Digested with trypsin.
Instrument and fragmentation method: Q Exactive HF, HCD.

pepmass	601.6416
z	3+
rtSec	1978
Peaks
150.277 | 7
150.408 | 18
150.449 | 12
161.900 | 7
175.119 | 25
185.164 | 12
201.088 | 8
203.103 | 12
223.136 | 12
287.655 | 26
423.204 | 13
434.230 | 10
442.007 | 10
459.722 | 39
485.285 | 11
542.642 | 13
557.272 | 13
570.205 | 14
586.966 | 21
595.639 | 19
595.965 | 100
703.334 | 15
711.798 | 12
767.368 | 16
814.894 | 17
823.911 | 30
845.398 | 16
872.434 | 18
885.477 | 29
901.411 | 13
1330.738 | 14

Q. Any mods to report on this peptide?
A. Nope.

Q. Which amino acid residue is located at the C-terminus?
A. Arginine, R.

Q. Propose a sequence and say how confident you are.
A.
* RLQSIGTENTEENRR, probability 99%

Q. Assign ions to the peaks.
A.
  175.119 y1
  223.136 y3++
  287.655 y4++
  703.334 y5
  459.722 y7++
  767.368 y13++
  823.911 y14++
  485.285 b4
  885.477 b8
  814.894 b14++
  557.272 y4-NH3
  901.411 y7-NH3
  434.230 b8-H2O++
  595.639 prec-H2O+++
  595.965 prec-NH3+++

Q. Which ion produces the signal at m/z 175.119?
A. The identity of the m/z 175.119 peak is y1: the last residue (R), charge 1+.

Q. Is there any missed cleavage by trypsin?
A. Missed cleavage count: 2; located after R1 and R14.